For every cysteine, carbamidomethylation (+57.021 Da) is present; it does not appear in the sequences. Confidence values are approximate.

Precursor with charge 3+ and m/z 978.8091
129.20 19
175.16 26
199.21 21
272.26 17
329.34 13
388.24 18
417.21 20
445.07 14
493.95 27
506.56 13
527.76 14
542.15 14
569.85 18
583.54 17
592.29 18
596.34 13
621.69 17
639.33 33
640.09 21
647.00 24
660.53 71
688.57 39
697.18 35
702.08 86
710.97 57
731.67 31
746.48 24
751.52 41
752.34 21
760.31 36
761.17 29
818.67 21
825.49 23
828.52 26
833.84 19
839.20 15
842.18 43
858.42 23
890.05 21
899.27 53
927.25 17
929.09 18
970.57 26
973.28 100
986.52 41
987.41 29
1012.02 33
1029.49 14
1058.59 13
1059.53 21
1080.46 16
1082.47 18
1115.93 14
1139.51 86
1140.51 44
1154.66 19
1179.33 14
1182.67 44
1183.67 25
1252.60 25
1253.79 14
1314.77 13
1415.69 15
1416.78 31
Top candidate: FPGDRDAVQPVHTVYIGAADADEHTPR (0.99)
Chemical formula: C128H192N38O42
Calculated monoisotopic mass: 2933.4056 Da
Share of listed intensity explained: 50%
Bond coverage: 14 of 26
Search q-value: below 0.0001
Precursor neutral mass: 2933.405 Da
Residues the ladder does not order: F1-D4, R5-V8, P10-V11, A18-D20, A21-D22, E23-T25
Peak identities:
| m/z | ion |
|---|---|
| 175.16 | y1 |
| 272.26 | y2 |
| 417.21 | b4 |
| 493.95 | b9++ |
| 592.29 | b11++ |
| 639.33 | y5 |
| 660.53 | b12++ |
| 702.08 | b13-H2O++ |
| 710.97 | b13++ |
| 751.52 | b14-H2O++ |
| 760.31 | b14++ |
| 825.49 | y7 |
| 842.18 | b15++ |
| 858.42 | b8 |
| 927.25 | b17++ |
| 986.52 | b9 |
| 987.41 | b9 isotope |
| 1082.47 | y10 |
| 1139.51 | y11 |
| 1140.51 | y11 isotope |
| 1154.66 | a11 |
| 1182.67 | b11 |
| 1183.67 | b11 isotope |
| 1252.60 | y12 |
| 1253.79 | y12 isotope |
| 1415.69 | y13 |

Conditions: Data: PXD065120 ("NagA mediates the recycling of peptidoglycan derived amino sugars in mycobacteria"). In terms of species, the sample is from Mycolicibacterium smegmatis. Whole-cell proteomics of Mycobacterium smegmatis wild type and a nagA deletion mutant grown in 7H9 medium to mid-exponential phase. The study asks how loss of the GlcNAc-6-P deacetylase NagA changes cell wall related protein abundance. The sample: material: whole cells; medium: Middlebrook 7H9; time: mid-exponential phase (OD600 0.8); genotype: wild type. Digestion was done with trypsin. Mass spectrometer used: Orbitrap Fusion. Low-resolution MS/MS; allow 0.5 m/z on fragment masses.